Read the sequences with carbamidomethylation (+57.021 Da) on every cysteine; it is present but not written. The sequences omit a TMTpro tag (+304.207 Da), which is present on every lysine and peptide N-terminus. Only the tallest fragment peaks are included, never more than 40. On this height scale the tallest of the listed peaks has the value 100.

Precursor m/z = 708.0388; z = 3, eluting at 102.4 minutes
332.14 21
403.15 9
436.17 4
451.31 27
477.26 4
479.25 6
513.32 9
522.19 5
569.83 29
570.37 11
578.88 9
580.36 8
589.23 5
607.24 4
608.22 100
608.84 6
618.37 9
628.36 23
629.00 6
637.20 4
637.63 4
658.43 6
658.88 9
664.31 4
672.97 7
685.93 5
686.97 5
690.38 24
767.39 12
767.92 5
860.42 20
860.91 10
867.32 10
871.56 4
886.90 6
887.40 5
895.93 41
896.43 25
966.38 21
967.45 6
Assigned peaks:
332.14 → y3
403.15 → y4
513.32 → b8-H2O++
522.19 → b8++
569.83 → b9-H2O++
578.88 → b9++
589.23 → y5
618.37 → b3
628.36 → b10++
685.93 → b11++
767.39 → b12++
860.42 → b13++
867.32 → y7
871.56 → b6
895.93 → b14++
966.38 → y8
967.45 → y8 iso1
Best match: ALEPGVATLVDYWAPSE
Posterior probability: 90%
Chemical formula: C92[13C]7H149N19[15N]2O30 | Protein match: Phosphohistidine phosphatase SixA (KY5_1713c, A0A291Q4R7) | Residues: 156-172 | Measured neutral mass: 2121.095 Da | Order not shown by the fragments: A1-E3, P4-V6, A7-T8, P15-E17

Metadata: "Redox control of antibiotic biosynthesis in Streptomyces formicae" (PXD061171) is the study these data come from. The sample material stems from Streptomyces formicae. The proteins had been digested by trypsin. Instrument used: Orbitrap Eclipse. Fragmentation used: CID. Fragment m/z values are accurate only to about 0.5.